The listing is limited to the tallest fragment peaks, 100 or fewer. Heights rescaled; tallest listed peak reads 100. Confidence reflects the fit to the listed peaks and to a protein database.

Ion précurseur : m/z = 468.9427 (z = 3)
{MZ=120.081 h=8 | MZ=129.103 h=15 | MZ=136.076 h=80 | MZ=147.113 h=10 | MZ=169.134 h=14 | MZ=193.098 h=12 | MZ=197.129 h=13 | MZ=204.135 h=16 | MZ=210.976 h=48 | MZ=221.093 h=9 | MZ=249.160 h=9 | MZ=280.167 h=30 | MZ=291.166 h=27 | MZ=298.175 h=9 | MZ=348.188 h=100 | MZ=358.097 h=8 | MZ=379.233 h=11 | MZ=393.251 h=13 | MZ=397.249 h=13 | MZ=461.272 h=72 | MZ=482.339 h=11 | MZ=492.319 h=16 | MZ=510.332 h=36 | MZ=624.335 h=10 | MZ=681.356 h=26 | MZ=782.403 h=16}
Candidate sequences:
1. IPVTVLTGYLGSGK | near certain, 99%
Modified residues: none; Error: +2.7 ppm; Matched intensity: 83%; Protein: Cobalamin synthesis protein/P47K family protein (BruAb2_0247, Q579K0); Location: 15-28; Organism: Brucella abortus; Neutral mass: 1403.806 Da
Identified fragments:
y1-H2O: 129.103
immonium Y: 136.076
y1: 147.113
internal-PV-CO: 169.134
internal-GY-CO: 193.098
internal-PV: 197.129
y2: 204.135
internal-GY: 221.093
internal-PVT-H2O: 280.167
y3: 291.166
internal-PVT: 298.175
y4: 348.188
b4-H2O: 393.251
y5: 461.272
b5-H2O: 492.319
b5: 510.332
y6: 624.335
y7: 681.356
y8: 782.403

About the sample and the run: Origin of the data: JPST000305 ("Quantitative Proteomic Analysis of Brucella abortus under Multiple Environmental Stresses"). The sample material stems from Brucella abortus. Recorded for this sample: strain: 104-M; material: cells. The digest was prepared with trypsin. Instrument = Q Exactive.